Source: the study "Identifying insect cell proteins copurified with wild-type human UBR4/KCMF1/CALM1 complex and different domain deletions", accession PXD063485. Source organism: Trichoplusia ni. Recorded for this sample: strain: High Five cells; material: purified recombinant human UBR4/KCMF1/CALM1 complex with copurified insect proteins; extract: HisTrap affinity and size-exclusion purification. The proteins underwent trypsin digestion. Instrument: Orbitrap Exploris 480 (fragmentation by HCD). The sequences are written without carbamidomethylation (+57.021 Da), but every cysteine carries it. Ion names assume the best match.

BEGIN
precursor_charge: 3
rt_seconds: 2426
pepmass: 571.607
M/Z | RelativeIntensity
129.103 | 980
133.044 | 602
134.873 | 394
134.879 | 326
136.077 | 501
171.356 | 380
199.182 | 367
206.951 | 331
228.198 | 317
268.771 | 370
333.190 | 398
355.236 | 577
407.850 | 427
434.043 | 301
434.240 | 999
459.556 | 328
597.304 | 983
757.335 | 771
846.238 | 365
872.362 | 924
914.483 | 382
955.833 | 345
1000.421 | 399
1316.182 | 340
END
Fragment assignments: 333.190 (y3), 434.240 (y4), 597.304 (y5), 757.335 (y6), 872.362 (y7), 1000.421 (y8), 355.236 (b3), 199.182 (a2), 133.044 (imm. C(cam)), 136.077 (imm. Y)
Suggested sequence: LLQMAGVQDCYTSAR 0.99
Chemical formula: C71H117N21O24S2; Monoisotopic mass: 1711.8022 Da; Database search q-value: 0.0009; Species: Trichoplusia ni; Measured neutral mass: 1711.799 Da